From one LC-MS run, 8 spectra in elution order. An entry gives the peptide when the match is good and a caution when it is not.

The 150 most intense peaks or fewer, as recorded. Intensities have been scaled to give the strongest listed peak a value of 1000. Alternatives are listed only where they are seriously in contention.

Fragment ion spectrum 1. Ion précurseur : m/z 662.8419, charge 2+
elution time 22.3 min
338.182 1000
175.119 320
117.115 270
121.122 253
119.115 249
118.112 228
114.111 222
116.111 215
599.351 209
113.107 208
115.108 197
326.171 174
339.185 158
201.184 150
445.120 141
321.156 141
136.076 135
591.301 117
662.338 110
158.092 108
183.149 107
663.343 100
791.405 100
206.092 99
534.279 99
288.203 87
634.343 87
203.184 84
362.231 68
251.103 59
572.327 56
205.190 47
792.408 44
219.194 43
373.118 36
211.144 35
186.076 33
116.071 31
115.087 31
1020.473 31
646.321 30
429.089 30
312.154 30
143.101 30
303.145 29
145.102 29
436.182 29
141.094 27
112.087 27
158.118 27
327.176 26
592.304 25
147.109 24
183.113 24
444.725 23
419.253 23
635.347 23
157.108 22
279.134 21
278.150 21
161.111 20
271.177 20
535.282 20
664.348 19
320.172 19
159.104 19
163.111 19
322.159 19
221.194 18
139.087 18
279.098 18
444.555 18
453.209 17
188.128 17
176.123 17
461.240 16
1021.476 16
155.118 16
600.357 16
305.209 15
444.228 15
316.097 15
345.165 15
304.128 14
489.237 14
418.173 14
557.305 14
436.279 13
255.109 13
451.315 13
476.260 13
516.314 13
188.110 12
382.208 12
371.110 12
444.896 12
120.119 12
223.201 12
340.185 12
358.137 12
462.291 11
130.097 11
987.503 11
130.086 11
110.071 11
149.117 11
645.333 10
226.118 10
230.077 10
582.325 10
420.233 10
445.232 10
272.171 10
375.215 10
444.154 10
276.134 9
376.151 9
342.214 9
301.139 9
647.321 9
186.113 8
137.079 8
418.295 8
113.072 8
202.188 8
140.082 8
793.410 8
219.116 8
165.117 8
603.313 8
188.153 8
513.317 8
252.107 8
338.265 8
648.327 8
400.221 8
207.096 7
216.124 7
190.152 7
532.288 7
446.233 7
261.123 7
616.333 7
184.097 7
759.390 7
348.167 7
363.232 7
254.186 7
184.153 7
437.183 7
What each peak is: 175.12: y1, 338.18: y2, 453.21: y3, 791.41: y7, 362.23: b1, 419.25: b2, 534.28: b3, 591.30: b4, 759.39: b6, 987.50: b8, 157.11: y1-H2O, 158.09: y1-NH3, 320.17: y2-H2O, 321.16: y2-NH3, 436.18: y3-NH3, 645.33: y5-H2O, 646.32: y5-NH3, 183.15: int PI-CO, 211.14: int PI, 226.12: int GAP, 230.08: int GDG, 251.10: int DY-CO, 279.10: int DY, 326.17: int PID, 489.24: int PIDY, 112.09: immonium R-NH3, 136.08: immonium Y, 305.21: cleaved tag, 113.11: reporter ion, 114.11: reporter ion, 115.11: reporter ion, 116.11: reporter ion, 117.12: reporter ion, 118.11: reporter ion, 119.12: reporter ion, 120.12: reporter ion, 121.12: reporter ion, 137.08: immonium Y iso1, 176.12: y1 iso1, 184.15: int PI-CO iso1, 252.11: int DY-CO iso1, 322.16: y2-NH3 iso1, 327.18: int PID iso1, 339.19: y2 iso1, 340.19: y2 iso2, 363.23: b1 iso1, 437.18: y3-NH3 iso1, 535.28: b3 iso1, 592.30: b4 iso1, 647.32: y5-NH3 iso1, 792.41: y7 iso1, 793.41: y7 iso2
Peptide call: (itraq8)-GGDGAPIDYR
Confidence in the match: secure, 99%
Modified residues: an iTRAQ 8-plex tag on the N-terminus; Precursor error: -2.5 ppm; Backbone bonds with an ion: 8 of 9; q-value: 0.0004

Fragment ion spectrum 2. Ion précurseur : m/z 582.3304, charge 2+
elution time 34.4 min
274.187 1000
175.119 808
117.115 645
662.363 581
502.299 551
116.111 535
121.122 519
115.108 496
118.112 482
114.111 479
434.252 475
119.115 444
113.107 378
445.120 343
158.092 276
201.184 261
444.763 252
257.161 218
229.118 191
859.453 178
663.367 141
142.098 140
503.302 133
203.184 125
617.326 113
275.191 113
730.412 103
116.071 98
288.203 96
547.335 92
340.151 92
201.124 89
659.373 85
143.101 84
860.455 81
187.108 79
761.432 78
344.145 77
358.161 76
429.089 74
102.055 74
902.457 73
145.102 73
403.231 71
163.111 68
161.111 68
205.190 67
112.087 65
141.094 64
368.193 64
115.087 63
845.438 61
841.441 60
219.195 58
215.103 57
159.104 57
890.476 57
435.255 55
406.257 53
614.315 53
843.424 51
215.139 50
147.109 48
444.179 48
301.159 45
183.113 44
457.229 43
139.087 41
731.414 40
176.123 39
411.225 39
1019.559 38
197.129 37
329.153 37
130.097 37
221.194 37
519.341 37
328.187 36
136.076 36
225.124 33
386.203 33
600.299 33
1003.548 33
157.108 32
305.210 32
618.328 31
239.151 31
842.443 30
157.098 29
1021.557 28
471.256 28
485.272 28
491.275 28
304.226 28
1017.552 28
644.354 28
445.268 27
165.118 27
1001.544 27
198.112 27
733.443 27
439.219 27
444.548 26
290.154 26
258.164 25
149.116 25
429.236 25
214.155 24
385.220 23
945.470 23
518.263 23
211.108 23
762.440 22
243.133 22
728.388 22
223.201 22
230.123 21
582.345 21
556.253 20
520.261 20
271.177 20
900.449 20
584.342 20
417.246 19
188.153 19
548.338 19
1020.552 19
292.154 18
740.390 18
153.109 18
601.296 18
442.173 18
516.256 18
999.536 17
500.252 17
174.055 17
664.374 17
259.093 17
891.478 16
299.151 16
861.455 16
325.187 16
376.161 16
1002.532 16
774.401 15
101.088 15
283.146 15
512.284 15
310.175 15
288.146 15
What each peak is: 175.12: y1, 274.19: y2, 403.23: y3, 502.30: y4, 617.33: y5, 730.41: y6, 434.25: b1, 547.34: b2, 662.36: b3, 761.43: b4, 890.48: b5, 157.11: y1-H2O, 158.09: y1-NH3, 257.16: y2-NH3, 385.22: y3-H2O, 386.20: y3-NH3, 485.27: y4-NH3, 600.30: y5-NH3, 644.35: b3-H2O, 406.26: a1, 519.34: a2, 733.44: a4, 187.11: int DV-CO, 201.12: int ID-CO, 215.10: int DV, 229.12: int ID, 328.19: int IDV, 344.15: int DVE, 457.23: int IDVE, 102.06: immonium E, 112.09: immonium R-NH3, 305.21: cleaved tag, 113.11: reporter ion, 114.11: reporter ion, 115.11: reporter ion, 116.11: reporter ion, 117.12: reporter ion, 118.11: reporter ion, 119.12: reporter ion, 121.12: reporter ion, 176.12: y1 iso1, 230.12: int ID iso1, 258.16: y2-NH3 iso1, 275.19: y2 iso1, 435.26: b1 iso1, 503.30: y4 iso1, 548.34: b2 iso1, 601.30: y5-NH3 iso1, 618.33: y5 iso1, 663.37: b3 iso1, 664.37: b3 iso2, 731.41: y6 iso1, 762.44: b4 iso1, 891.48: b5 iso1
Peptide call: (itraq8)-EIDVEVR
Confidence in the match: secure, 99%
Modified residues: an iTRAQ 8-plex tag on the N-terminus; Precursor error: -3.3 ppm; Backbone bonds with an ion: 6 of 6; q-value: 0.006

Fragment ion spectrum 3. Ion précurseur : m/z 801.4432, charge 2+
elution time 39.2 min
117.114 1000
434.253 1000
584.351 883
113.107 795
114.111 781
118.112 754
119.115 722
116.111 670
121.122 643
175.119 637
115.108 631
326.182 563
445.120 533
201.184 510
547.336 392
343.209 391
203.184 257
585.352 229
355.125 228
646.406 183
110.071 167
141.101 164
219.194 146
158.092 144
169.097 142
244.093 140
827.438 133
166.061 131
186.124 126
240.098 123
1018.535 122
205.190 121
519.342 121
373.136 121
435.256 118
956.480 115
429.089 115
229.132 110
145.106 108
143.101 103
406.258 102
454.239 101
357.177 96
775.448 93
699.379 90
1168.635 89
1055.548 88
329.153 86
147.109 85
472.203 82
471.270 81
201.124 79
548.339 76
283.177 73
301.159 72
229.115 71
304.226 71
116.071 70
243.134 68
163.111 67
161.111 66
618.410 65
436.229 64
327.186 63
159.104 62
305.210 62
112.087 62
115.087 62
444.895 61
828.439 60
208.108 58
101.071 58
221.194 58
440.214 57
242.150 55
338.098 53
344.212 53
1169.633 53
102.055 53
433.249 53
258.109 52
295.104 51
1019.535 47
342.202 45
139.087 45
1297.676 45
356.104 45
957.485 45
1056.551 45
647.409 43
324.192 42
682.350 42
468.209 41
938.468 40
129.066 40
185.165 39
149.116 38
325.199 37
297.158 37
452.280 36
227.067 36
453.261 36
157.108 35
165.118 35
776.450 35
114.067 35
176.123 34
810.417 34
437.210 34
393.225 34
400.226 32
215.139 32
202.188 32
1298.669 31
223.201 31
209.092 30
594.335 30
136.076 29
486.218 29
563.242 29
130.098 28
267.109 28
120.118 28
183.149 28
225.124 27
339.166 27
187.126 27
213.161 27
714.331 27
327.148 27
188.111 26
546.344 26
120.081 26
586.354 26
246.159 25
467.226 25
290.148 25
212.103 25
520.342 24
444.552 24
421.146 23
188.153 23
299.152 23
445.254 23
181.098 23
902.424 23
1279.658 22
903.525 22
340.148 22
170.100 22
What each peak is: 175.12: y1, 246.16: y2, 343.21: y3, 471.27: y4, 584.35: y5, 699.38: y6, 827.44: y7, 956.48: y8, 1055.55: y9, 1168.64: y10, 434.25: b1, 547.34: b2, 646.41: b3, 775.45: b4, 1018.54: b6, 157.11: y1-H2O, 158.09: y1-NH3, 229.13: y2-NH3, 325.20: y3-H2O, 326.18: y3-NH3, 453.26: y4-H2O, 454.24: y4-NH3, 682.35: y6-NH3, 810.42: y7-NH3, 938.47: y8-H2O, 406.26: a1, 519.34: a2, 618.41: a3, 141.10: int PA-CO, 169.10: int PA, 185.17: int LV-CO, 201.12: int VE-CO, 213.16: int LV, 229.12: int VE, 240.10: int EQ-H2O, 242.15: int IQ, 244.09: int QD, 258.11: int EQ, 297.16: int QPA, 324.19: int LVE-H2O, 339.17: int VEQ-H2O, 342.20: int LVE, 355.13: int EQD-H2O, 357.18: int VEQ, 373.14: int EQD, 472.20: int VEQD, 486.22: int EQDI, 101.07: immonium Q, 102.06: immonium E, 112.09: immonium R-NH3, 305.21: cleaved tag, 113.11: reporter ion, 114.11: reporter ion, 115.11: reporter ion, 116.11: reporter ion, 117.11: reporter ion, 118.11: reporter ion, 119.12: reporter ion, 120.12: reporter ion, 121.12: reporter ion, 170.10: int PA iso1, 176.12: y1 iso1, 327.19: y3-NH3 iso1, 344.21: y3 iso1, 435.26: b1 iso1, 520.34: a2 iso1, 548.34: b2 iso1, 585.35: y5 iso1, 586.35: y5 iso2, 647.41: b3 iso1, 776.45: b4 iso1, 828.44: y7 iso1, 957.49: y8 iso1, 1019.54: b6 iso1, 1056.55: y9 iso1, 1169.63: y10 iso1
Peptide call: (itraq8)-ELVEQDIQPAR
Confidence in the match: secure, 99%
Modified residues: an iTRAQ 8-plex tag on the N-terminus; Precursor error: -0.6 ppm; Backbone bonds with an ion: 10 of 10; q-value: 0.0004

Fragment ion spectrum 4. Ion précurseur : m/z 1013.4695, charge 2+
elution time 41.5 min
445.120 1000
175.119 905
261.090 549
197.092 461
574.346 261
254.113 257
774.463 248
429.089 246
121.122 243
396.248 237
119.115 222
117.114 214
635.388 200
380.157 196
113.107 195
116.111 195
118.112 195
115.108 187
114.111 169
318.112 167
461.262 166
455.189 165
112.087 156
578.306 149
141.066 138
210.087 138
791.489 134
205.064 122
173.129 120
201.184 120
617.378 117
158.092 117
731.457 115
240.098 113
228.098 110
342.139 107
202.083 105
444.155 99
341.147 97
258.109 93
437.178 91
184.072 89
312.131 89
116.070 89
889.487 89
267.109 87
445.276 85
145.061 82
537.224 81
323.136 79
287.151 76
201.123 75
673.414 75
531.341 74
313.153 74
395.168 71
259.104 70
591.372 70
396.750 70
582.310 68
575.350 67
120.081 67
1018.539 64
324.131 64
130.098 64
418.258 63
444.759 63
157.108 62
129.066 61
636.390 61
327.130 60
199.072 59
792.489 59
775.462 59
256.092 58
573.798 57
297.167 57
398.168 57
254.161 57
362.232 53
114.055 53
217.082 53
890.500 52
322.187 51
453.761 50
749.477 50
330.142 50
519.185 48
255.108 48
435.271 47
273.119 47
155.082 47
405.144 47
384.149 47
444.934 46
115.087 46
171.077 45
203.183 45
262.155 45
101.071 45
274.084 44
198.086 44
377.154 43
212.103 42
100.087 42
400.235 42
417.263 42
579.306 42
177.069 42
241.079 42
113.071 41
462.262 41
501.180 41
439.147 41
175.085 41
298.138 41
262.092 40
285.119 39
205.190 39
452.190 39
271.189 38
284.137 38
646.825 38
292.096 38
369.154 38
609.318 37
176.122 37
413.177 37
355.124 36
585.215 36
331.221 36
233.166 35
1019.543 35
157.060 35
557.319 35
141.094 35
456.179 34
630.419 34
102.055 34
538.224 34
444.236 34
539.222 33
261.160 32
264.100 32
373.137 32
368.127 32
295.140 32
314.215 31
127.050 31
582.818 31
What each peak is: 175.12: y1, 331.22: y2, 591.37: y4, 791.49: y6, 582.31: y9^2, 261.09: b2, 318.11: b3, 405.14: b4, 519.19: b6, 157.11: y1-H2O, 158.09: y1-NH3, 461.26: y3-NH3, 574.35: y4-NH3, 673.41: y5-NH3, 774.46: y6-NH3, 889.49: y7-NH3, 1018.54: y8-NH3, 573.80: y9-NH3^2, 197.09: b2-CH4SO, 254.11: b3-CH4SO, 341.15: b4-CH4SO, 398.17: b5-CH4SO, 444.16: b5-H2O, 455.19: b6-CH4SO, 501.18: b6-H2O, 377.15: a4, 184.07: int GSG-H2O, 202.08: int GSG, 259.10: int GSGG, 273.12: int SGGA, 274.08: int M(ox)GS-H2O, 292.10: int M(ox)GS, 355.12: int QED-H2O, 373.14: int QED, 417.26: int LFR, 101.07: immonium Q, 102.06: immonium E, 112.09: immonium R-NH3, 113.11: reporter ion, 114.11: reporter ion, 115.11: reporter ion, 116.11: reporter ion, 117.11: reporter ion, 118.11: reporter ion, 119.12: reporter ion, 121.12: reporter ion, 176.12: y1 iso1, 262.09: b2 iso1, 462.26: y3-NH3 iso1, 575.35: y4-NH3 iso1, 582.82: y9^2 iso1, 775.46: y6-NH3 iso1, 792.49: y6 iso1, 890.50: y7-NH3 iso1, 1019.54: y8-NH3 iso1
Peptide call: (ac)-AM(ox)GSGGAGSEQEDTVLFRR
Confidence in the match: probable, 90%
Modified residues: acetylation on the N-terminus and oxidation on M2; Precursor error: +1.1 ppm; Backbone bonds with an ion: 9 of 18; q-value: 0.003

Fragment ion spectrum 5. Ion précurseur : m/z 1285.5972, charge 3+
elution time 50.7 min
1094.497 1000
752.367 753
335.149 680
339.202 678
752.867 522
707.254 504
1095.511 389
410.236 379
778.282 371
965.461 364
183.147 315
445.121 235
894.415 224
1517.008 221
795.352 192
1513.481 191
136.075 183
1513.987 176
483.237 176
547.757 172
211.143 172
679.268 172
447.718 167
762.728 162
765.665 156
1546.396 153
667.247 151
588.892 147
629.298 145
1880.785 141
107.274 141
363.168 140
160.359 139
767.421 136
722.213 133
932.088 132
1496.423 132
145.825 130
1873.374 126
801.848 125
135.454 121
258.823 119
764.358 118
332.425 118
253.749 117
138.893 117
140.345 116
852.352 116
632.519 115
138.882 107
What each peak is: 335.15: y2, 707.25: y5, 778.28: y6, 795.35: b4, 894.42: b5, 965.46: b6, 1094.50: b7, 852.35: y14-H2O^2, 339.20: int PIQ, 363.17: int QAY, 410.24: int PIQA, 136.08: immonium Y, 1095.51: b7 iso1
Peptide call: (itraq8)-NSEC(cam)VAEPIQAYIIPSGDAHQSEYIAPC(cam)DC(cam)R
Confidence in the match: uncertain, 60%

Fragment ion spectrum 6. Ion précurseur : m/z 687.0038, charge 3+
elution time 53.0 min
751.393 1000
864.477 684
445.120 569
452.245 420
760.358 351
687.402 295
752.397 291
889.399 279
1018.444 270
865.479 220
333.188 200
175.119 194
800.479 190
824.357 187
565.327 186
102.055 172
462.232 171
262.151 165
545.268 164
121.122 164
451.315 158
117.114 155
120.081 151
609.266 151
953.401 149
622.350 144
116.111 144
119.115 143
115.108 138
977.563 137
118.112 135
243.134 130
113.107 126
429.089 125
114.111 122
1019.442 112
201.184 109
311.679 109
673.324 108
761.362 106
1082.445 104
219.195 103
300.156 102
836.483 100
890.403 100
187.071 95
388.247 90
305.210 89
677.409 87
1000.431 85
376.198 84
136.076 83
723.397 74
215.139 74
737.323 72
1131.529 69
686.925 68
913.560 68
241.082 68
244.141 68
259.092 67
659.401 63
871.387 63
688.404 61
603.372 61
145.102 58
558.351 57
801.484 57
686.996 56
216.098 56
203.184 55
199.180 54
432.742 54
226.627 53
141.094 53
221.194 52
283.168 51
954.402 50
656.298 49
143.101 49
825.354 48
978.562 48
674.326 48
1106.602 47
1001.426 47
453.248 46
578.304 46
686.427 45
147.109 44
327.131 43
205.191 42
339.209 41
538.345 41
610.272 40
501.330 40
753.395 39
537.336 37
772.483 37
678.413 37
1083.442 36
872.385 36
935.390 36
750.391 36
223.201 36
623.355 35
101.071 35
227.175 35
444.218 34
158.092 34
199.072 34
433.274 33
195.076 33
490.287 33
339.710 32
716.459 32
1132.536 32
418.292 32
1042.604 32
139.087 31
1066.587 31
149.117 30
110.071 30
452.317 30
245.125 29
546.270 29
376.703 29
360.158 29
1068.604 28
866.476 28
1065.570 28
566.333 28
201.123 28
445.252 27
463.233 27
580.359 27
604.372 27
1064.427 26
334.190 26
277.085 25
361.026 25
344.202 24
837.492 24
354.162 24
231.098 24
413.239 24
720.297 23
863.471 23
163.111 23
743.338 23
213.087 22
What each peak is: 175.12: y1, 262.15: y2, 333.19: y3, 462.23: y4, 609.27: y5, 737.32: y6, 824.36: y7, 953.40: y8, 1082.45: y9, 452.25: b1, 565.33: b2, 622.35: b3, 751.39: b4, 864.48: b5, 977.56: b6, 1106.60: b7, 158.09: y1-NH3, 244.14: y2-H2O, 245.13: y2-NH3, 444.22: y4-H2O, 545.27: y5-CH4SO, 673.32: y6-CH4SO, 720.30: y6-NH3, 360.16: y6-H2O^2, 760.36: y7-CH4SO, 889.40: y8-CH4SO, 935.39: y8-H2O, 1018.44: y9-CH4SO, 1064.43: y9-H2O, 1131.53: y10-CH4SO, 501.33: b2-CH4SO, 558.35: b3-CH4SO, 687.40: b4-CH4SO, 800.48: b5-CH4SO, 913.56: b6-CH4SO, 1042.60: b7-CH4SO, 537.34: a2, 723.40: a4, 836.48: a5, 687.00: precursor^3, 187.07: int GE, 199.18: int LL-CO, 215.14: int EL-CO, 216.10: int SQ, 227.18: int LL, 231.10: int EE-CO, 241.08: int EE-H2O, 243.13: int EL, 259.09: int EE, 277.09: int M(ox)E, 300.16: int LGE, 413.24: int LGEL, 101.07: immonium Q, 102.06: immonium E, 305.21: cleaved tag, 113.11: reporter ion, 114.11: reporter ion, 115.11: reporter ion, 116.11: reporter ion, 117.11: reporter ion, 118.11: reporter ion, 119.12: reporter ion, 121.12: reporter ion, 334.19: y3 iso1, 453.25: b1 iso1, 463.23: y4 iso1, 546.27: y5-CH4SO iso1, 566.33: b2 iso1, 610.27: y5 iso1, 623.36: b3 iso1, 674.33: y6-CH4SO iso1, 688.40: b4-CH4SO iso1, 752.40: b4 iso1, 753.40: b4 iso2, 761.36: y7-CH4SO iso1, 801.48: b5-CH4SO iso1, 825.35: y7 iso1, 837.49: a5 iso1, 865.48: b5 iso1, 866.48: b5 iso2, 890.40: y8-CH4SO iso1, 954.40: y8 iso1, 978.56: b6 iso1, 1019.44: y9-CH4SO iso1, 1083.44: y9 iso1, 1132.54: y10-CH4SO iso1
Peptide call: (itraq8)-M(ox)LGELLEESQM(ox)EASR
Confidence in the match: secure, 99%
Modified residues: an iTRAQ 8-plex tag on the N-terminus, oxidation on M1 and oxidation on M11; Precursor error: -1.0 ppm; Backbone bonds with an ion: 14 of 14; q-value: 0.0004

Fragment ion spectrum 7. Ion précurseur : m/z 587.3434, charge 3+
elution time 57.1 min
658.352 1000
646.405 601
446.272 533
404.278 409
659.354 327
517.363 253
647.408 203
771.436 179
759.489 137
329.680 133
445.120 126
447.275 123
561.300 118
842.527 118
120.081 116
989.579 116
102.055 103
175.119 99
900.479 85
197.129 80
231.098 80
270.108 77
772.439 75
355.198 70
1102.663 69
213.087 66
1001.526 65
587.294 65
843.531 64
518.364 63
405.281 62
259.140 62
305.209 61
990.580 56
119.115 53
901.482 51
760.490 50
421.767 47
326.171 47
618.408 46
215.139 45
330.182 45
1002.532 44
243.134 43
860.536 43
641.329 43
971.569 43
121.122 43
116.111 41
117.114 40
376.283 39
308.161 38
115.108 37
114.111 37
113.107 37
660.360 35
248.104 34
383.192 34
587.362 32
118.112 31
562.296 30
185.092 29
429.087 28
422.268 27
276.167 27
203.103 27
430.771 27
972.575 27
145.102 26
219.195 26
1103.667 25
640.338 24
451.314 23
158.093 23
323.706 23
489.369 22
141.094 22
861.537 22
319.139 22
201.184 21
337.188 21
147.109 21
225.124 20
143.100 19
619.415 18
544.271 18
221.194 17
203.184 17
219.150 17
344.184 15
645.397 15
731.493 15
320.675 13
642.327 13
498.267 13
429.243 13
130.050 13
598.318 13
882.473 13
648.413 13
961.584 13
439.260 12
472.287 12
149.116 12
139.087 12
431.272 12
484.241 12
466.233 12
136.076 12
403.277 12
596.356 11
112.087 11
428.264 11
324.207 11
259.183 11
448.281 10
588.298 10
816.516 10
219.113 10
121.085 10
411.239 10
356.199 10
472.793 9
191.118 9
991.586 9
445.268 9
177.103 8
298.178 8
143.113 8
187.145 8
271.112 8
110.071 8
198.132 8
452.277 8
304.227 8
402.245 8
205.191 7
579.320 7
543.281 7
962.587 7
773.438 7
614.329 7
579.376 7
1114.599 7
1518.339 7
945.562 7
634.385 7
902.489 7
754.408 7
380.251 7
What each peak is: 175.12: y1, 276.17: y2, 446.27: y4, 561.30: y5, 658.35: y6, 329.68: y6^2, 771.44: y7, 900.48: y8, 1001.53: y9, 404.28: b1, 517.36: b2, 646.41: b3, 759.49: b4, 860.54: b5, 989.58: b6, 1102.66: b7, 158.09: y1-NH3, 259.14: y2-NH3, 428.26: y4-H2O, 429.24: y4-NH3, 544.27: y5-NH3, 640.34: y6-H2O, 641.33: y6-NH3, 320.68: y6-H2O^2, 754.41: y7-NH3, 882.47: y8-H2O, 842.53: b5-H2O, 971.57: b6-H2O, 376.28: a1, 489.37: a2, 618.41: a3, 731.49: a4, 961.58: a6, 185.09: int PD-CO, 187.15: int IT-CO, 197.13: int IT-H2O, 203.10: int TE-CO, 213.09: int PD, 215.14: int IT, 225.12: int LE-H2O, 231.10: int TE, 243.13: int LE, 270.11: int PDG, 326.17: int LPD, 344.18: int EIT, 383.19: int LPDG, 484.24: int PDGIT, 102.06: immonium E, 112.09: immonium R-NH3, 305.21: cleaved tag, 113.11: reporter ion, 114.11: reporter ion, 115.11: reporter ion, 116.11: reporter ion, 117.11: reporter ion, 118.11: reporter ion, 119.12: reporter ion, 121.12: reporter ion, 198.13: int IT-H2O iso1, 271.11: int PDG iso1, 330.18: y6^2 iso1, 405.28: b1 iso1, 447.28: y4 iso1, 448.28: y4 iso2, 518.36: b2 iso1, 562.30: y5 iso1, 619.42: a3 iso1, 642.33: y6-NH3 iso1, 647.41: b3 iso1, 648.41: b3 iso2, 659.35: y6 iso1, 660.36: y6 iso2, 760.49: b4 iso1, 772.44: y7 iso1, 773.44: y7 iso2, 843.53: b5-H2O iso1, 861.54: b5 iso1, 901.48: y8 iso1, 902.49: y8 iso2, 962.59: a6 iso1, 972.58: b6-H2O iso1, 990.58: b6 iso1, 991.59: b6 iso2, 1002.53: y9 iso1, 1103.67: b7 iso1
Peptide call: (itraq8)-VLEITELPDGITR
Confidence in the match: secure, 99%
Modified residues: an iTRAQ 8-plex tag on the N-terminus; Precursor error: +2.8 ppm; Backbone bonds with an ion: 11 of 12; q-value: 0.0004

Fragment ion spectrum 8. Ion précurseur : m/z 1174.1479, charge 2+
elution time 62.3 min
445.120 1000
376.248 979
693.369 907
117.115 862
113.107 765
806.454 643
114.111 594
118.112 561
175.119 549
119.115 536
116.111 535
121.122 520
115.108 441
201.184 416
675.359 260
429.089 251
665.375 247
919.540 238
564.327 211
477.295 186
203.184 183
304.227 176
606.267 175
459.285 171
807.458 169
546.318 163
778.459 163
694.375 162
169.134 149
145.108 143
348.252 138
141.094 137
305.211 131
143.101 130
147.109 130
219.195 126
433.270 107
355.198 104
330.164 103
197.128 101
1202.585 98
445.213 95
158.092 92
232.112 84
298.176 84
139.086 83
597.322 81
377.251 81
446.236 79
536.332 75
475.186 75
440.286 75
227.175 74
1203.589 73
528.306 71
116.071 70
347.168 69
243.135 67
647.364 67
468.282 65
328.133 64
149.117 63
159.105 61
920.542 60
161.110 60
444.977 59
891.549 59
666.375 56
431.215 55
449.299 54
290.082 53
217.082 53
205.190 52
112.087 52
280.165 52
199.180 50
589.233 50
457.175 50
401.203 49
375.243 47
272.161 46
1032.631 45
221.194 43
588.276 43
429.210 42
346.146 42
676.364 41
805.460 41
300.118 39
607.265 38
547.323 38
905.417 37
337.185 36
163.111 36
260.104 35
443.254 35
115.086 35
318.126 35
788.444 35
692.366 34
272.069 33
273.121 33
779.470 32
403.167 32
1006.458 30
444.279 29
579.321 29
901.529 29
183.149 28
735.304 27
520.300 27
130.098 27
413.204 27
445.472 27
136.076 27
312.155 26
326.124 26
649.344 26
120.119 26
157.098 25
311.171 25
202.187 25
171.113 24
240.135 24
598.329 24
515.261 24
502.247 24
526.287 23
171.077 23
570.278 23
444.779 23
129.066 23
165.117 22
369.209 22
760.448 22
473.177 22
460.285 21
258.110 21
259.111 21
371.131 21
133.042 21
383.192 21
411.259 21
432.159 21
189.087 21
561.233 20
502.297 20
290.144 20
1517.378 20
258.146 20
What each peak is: 175.12: y1, 290.14: y2, 347.17: y3, 446.24: y4, 606.27: y5, 735.30: y6, 905.42: y8, 1006.46: y9, 1202.59: y11, 376.25: b1, 477.30: b2, 564.33: b3, 693.37: b4, 806.45: b5, 919.54: b6, 1032.63: b7, 158.09: y1-NH3, 273.12: y2-NH3, 429.21: y4-NH3, 589.23: y5-NH3, 649.34: y12-H2O^2, 459.29: b2-H2O, 546.32: b3-H2O, 675.36: b4-H2O, 788.44: b5-H2O, 901.53: b6-H2O, 348.25: a1, 449.30: a2, 536.33: a3, 665.38: a4, 778.46: a5, 891.55: a6, 157.10: int VG, 169.13: int PV-CO, 171.08: int TS-H2O, 171.11: int GL, 189.09: int TS, 197.13: int PV, 199.18: int LI-CO, 217.08: int SE, 227.18: int LI, 232.11: int C(cam)V-CO, 240.14: int VTG-H2O, 243.14: int EL, 258.15: int VTG, 260.10: int C(cam)V, 272.07: int EC(cam)-H2O, 272.16: int TGL, 280.17: int PVT-H2O, 290.08: int EC(cam), 298.18: int PVT, 300.12: int TSE-H2O, 312.16: int SEL-H2O, 318.13: int TSE, 330.16: int SEL, 355.20: int PVTG, 401.20: int TGLE, 403.17: int LEC(cam), 411.26: int LPVT, 431.22: int TSEL, 432.16: int C(cam)VGD, 443.25: int SELI, 468.28: int PVTGL, 597.32: int PVTGLE, 112.09: immonium R-NH3, 133.04: immonium C(cam), 305.21: cleaved tag, 113.11: reporter ion, 114.11: reporter ion, 115.11: reporter ion, 116.11: reporter ion, 117.12: reporter ion, 118.11: reporter ion, 119.12: reporter ion, 120.12: reporter ion, 121.12: reporter ion, 377.25: b1 iso1, 460.29: b2-H2O iso1, 547.32: b3-H2O iso1, 598.33: int PVTGLE iso1, 607.27: y5 iso1, 666.38: a4 iso1, 676.36: b4-H2O iso1, 694.38: b4 iso1, 779.47: a5 iso1, 807.46: b5 iso1, 920.54: b6 iso1, 1203.59: y11 iso1
Peptide call: (itraq8)-ATSELILLPVTGLEC(cam)VGDR
Confidence in the match: secure, 99%
Modified residues: an iTRAQ 8-plex tag on the N-terminus and carbamidomethylation on C15; Precursor error: +1.7 ppm; Backbone bonds with an ion: 16 of 18; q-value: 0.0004

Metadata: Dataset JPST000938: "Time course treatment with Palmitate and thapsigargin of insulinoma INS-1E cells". Origin (species): Rattus rattus. The sample: material: INS-1E insulinoma cells; strain: INS-1E. Proteins were subjected to digestion with trypsin. Data were collected with HCD fragmentation on LTQ Orbitrap Velos.